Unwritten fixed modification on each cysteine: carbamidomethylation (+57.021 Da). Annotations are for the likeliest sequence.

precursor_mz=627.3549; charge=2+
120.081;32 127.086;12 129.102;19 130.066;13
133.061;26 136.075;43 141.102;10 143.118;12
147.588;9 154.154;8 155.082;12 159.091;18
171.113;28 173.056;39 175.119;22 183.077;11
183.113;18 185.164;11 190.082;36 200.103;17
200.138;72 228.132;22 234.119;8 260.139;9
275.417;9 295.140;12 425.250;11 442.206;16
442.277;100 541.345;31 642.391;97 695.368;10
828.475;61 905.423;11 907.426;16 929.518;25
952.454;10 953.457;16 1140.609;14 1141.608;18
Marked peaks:
ion	m/z
y1	175.12
y4	442.28
y5	541.35
y6	642.39
y7	828.48
y8	929.52
y11	1140.61
b2	171.11
b3	228.13
y4-NH3	425.25
a2	143.12
a3	200.14
int(GP-CO)	127.09
int(GP)	155.08
int(GPTW)	442.21
imm(W)	159.09
y11 13C	1141.61
Possible peptides:
- LGGPTWTVPLGR (99%)
Chemical formula: C58H92N16O15
Calculated mass: 1252.6928 Da
Error: +1.9 ppm
Backbone bonds with an ion: 9 of 11
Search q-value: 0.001
Source protein: Peroxidase (OLEA9_A000398, A0A8S0QYF1)
Taxon: Olea europaea
Neutral mass: 1252.695 Da
Termini: one end was not made by the enzyme

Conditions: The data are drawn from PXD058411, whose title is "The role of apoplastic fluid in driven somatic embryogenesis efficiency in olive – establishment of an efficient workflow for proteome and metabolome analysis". Source species: Olea europaea subsp. europaea. Recorded for this sample: strain: cultivar Galega vulgar, embryogenic line; material: conditioned culture medium (secretome). Digestion of the proteins employed trypsin. Spectra were acquired on Orbitrap Exploris 240.